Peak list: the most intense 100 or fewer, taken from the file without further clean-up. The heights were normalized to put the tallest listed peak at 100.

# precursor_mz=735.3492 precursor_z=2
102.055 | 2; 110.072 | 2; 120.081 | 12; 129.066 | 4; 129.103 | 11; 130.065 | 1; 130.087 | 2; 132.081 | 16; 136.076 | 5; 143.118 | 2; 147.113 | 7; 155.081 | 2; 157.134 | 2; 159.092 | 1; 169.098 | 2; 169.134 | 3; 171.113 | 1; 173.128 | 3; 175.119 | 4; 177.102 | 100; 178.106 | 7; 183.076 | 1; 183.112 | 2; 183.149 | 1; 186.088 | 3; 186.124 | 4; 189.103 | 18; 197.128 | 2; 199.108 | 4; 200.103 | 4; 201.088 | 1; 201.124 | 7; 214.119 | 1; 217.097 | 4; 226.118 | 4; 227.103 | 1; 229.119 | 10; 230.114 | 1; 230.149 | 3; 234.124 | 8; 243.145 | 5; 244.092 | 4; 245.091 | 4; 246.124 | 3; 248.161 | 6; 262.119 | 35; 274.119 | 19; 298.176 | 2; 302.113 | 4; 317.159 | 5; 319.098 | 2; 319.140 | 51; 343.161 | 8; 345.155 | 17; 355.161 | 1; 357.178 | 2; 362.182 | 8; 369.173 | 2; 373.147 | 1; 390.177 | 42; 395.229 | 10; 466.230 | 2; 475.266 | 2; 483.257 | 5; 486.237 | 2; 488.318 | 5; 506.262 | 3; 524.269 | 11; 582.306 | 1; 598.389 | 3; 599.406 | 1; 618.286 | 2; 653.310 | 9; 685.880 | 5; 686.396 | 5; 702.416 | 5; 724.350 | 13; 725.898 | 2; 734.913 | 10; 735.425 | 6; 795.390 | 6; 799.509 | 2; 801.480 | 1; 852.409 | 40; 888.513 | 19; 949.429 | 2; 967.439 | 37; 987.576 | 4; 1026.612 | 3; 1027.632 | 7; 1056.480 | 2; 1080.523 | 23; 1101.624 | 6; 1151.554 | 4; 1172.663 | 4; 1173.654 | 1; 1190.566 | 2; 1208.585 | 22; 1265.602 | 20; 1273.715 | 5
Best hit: [Carbamidomethyl]-FGGALDGAAEEFTK
Posterior probability: 85%
Alternative assignments: another sequence or form, probability 15%
PTMs: carbamidomethylation on the N-terminus | Chemical formula: C65H96N16O23 | Calculated mass: 1468.6834 Da | Explained intensity: 67% | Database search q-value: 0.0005 | Protein match: ATP citrate synthase (BJF96_g365, A0A2J8D2Y1) | Species: Verticillium dahliae
Ions assigned: a1 at 177.10; b3 at 319.14; b4 at 390.18; y8 at 852.41; y9 at 967.44; b2 at 262.12; y10 at 1080.52; y12 at 1208.59; y13 at 1265.60; y6 at 724.35; imm. F at 120.08; y4 at 524.27; y1-H2O at 129.10; internal LD at 229.12; y3 at 395.23; y5 at 653.31; a2 at 234.12; a4 at 362.18; y1 at 147.11; internal LD-CO at 201.12; a1 13C at 178.11; y7 at 795.39; y2 at 248.16; y11 at 1151.55; internal GA at 129.07; internal GAA at 200.10; internal DGA at 244.09; y4-H2O at 506.26; y2-H2O at 230.15; internal GGA at 186.09; y9-H2O at 949.43; y12-H2O at 1190.57; internal GALD at 357.18; y1-NH3 at 130.09; imm. E at 102.06; b6 at 618.29; internal AE at 201.09; internal AE-H2O at 183.08

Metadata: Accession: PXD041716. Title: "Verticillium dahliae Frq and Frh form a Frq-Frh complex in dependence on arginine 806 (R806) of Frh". Source organism: Verticillium dahliae JR2. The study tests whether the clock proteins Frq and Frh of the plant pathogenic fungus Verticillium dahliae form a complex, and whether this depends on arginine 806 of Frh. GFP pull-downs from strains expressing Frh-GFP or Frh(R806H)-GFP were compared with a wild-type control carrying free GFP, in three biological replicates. Conditions of this sample: strain: JR2; material: mycelium; medium: simulated xylem medium; time: 2 days; extract: GFP pull-down eluate. The digesting enzyme was trypsin. These spectra were measured on Q Exactive HF. Processing: isotope clusters collapsed and converted to charge 1; other peaks left as measured.